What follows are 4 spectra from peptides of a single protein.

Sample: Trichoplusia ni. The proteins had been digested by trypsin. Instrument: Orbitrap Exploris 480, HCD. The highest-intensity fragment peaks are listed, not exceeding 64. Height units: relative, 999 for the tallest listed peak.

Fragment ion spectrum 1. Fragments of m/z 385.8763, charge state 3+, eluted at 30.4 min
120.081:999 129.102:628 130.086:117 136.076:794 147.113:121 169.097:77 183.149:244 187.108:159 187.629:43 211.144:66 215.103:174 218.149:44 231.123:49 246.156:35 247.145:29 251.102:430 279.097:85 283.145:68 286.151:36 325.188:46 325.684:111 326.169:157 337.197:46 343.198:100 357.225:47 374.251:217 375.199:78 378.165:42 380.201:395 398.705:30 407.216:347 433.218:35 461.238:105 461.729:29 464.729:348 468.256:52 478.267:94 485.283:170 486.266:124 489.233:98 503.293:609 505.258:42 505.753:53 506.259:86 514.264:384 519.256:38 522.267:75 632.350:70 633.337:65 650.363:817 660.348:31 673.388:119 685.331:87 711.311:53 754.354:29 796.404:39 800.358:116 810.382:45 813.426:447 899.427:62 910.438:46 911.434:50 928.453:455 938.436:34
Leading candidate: KVDYFERAK
Match confidence: very strong, 99%
Annotation:
ion	m/z
imm(F)	120.081
y1-H2O	129.102
y1-NH3	130.086
imm(Y)	136.076
y1	147.113
internal-VD-CO	187.108
y3++	187.629
b2-NH3	211.144
internal-VD	215.103
y2	218.149
internal-DY-CO	251.102
internal-DY	279.097
internal-ER	286.151
b3-H2O	325.188
y5++	325.684
b3-NH3	326.169
b3	343.198
y3-NH3	357.225
y3	374.251
internal-VDY	378.165
parent-NH3+++	380.201
y6-NH3++	398.705
y6++	407.216
internal-FER	433.218
y7++	464.729
a4	478.267
y4-H2O	485.283
y4-NH3	486.266
b4-NH3	489.233
y4	503.293
b8++	505.258
y8-NH3++	505.753
b4	506.259
y8++	514.264
y5-H2O	632.350
y5-NH3	633.337
y5	650.363
y6-NH3	796.404
y6	813.426
y7-H2O	910.438
y7-NH3	911.434
y7	928.453

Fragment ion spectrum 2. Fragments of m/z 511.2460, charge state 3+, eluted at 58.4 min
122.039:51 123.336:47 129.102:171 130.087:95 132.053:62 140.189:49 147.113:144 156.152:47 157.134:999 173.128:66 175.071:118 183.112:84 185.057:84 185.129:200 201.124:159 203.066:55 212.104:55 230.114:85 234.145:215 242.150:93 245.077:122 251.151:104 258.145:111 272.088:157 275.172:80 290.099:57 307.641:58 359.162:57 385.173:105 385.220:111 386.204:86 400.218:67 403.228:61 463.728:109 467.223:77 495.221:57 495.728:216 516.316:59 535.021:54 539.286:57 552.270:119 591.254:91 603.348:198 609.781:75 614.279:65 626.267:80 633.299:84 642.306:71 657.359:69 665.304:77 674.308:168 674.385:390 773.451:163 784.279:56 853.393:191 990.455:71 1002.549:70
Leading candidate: AIEDIHNLMNM(ox)SK
Match confidence: strong, 85%
Could also be: AIEDIHNLM(ox)NMSK (very weak, 10%)
Annotation, taking the likeliest candidate:
ion	m/z
y1-H2O	129.102
y1-NH3	130.087
y1	147.113
a2	157.134
b2	185.129
y2	234.145
internal-ED	245.077
internal-IH	251.151
y8-CH4SO++	463.728
y4	495.221
y8++	495.728
y9++	552.270
y10++	609.781
y5	626.267
y11-CH4SO++	642.306
y11-H2O++	665.304
y11++	674.308
y7	853.393
y8	990.455

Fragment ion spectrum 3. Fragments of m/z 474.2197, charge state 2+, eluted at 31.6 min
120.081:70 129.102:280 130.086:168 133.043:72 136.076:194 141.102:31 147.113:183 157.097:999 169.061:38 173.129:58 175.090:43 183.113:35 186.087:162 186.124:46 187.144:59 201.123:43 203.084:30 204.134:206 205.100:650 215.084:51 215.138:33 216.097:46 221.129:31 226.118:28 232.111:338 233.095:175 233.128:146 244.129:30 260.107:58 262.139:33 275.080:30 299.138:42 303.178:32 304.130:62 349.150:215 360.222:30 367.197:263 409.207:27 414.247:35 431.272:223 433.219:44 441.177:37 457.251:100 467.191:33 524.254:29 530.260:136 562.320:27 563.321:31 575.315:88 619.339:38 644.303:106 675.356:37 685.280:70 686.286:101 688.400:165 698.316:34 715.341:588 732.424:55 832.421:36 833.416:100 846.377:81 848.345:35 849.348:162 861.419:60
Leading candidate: TMANYYGK
Match confidence: very strong, 99%
Annotation:
ion	m/z
y1-H2O	129.102
y1-NH3	130.086
imm(Y)	136.076
y1	147.113
y2-H2O	186.124
y2	204.134
a2	205.100
b2-H2O	215.084
b2	233.095
b3	304.130
internal-ANY	349.150
y3	367.197
internal-NYY	441.177
y4	530.260
y5	644.303
y6-NH3	698.316
y6	715.341
y7	846.377

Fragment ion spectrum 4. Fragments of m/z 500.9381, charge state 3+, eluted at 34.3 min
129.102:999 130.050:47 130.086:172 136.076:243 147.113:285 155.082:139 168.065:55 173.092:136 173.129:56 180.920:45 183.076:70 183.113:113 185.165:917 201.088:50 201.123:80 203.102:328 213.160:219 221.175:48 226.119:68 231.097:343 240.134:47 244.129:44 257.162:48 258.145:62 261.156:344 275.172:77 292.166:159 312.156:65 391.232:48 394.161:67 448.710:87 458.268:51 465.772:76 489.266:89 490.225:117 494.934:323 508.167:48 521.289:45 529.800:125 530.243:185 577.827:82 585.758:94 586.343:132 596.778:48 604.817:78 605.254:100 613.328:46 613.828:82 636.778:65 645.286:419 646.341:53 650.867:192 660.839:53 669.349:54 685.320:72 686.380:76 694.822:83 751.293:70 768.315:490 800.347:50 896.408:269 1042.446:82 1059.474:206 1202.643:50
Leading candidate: EAEIQRKLEEQK
Match confidence: very strong, 99%
Annotation:
ion	m/z
y1-H2O	129.102
y1-NH3	130.086
y1	147.113
a2	173.092
b2-H2O	183.076
b2	201.088
y2-H2O	257.162
y2-NH3	258.145
y2	275.172
y9+++	391.232
y7++	465.772
parent-H2O+++	494.934
y8-NH3++	521.289
y8++	529.800
y9-NH3++	577.827
y9++	586.343
b10-H2O++	604.817
b10++	613.828
y5	646.341
y10++	650.867
b11-NH3++	669.349
y11++	686.380

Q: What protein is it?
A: Eukaryotic translation initiation factor 3 subunit A (LOC113502878, A0A7E5WI27).

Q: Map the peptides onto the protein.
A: AIEDIHNLMNMSK (254-266), TMANYYGK (273-280), KVDYFERAK (698-706), EAEIQRKLEEQK (877-888).

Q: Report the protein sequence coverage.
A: 42 of its 1180 residues (4%).